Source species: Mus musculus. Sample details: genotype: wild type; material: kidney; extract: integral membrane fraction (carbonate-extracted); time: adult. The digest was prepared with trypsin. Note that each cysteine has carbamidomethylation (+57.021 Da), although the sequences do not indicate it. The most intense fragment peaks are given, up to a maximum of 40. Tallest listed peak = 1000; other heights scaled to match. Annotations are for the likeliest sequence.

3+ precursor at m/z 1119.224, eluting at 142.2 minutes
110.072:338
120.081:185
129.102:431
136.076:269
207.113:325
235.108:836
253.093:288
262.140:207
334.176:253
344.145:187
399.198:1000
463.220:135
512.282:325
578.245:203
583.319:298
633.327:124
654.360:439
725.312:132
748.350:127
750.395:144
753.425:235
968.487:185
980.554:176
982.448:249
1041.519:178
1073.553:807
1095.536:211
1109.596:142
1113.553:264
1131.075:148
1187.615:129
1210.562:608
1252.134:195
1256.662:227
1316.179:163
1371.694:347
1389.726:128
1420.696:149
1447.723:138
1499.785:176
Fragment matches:
262.140  y2
399.198  y3
512.282  y4
583.319  y5
654.360  y6
753.425  y7
980.554  y9
1109.596  y10
1256.662  y11
1371.694  y12
1499.785  y13
750.395  y13(2+)
968.487  y17(2+)
1073.553  y19(2+)
1131.075  y20(2+)
1187.615  y21(2+)
1252.134  y22(2+)
1316.179  y23(2+)
235.108  b2
334.176  b3
463.220  b4
578.245  b5
725.312  b6
982.448  b8
1095.536  b9
1210.562  b10
1420.696  b12
129.102  y1-H2O
207.113  a2
1113.553  precursor-NH3(3+)
253.093  internal HD
344.145  internal VED
110.072  imm(H)
120.081  imm(F)
136.076  imm(Y)
Best candidate: YAVEDFKEIDPIFGTMKDFENLVAAIHDK (0.99)
Modified residues: none
Intensity explained: 94%
Species: Mus musculus
Precursor neutral mass: 3354.650 Da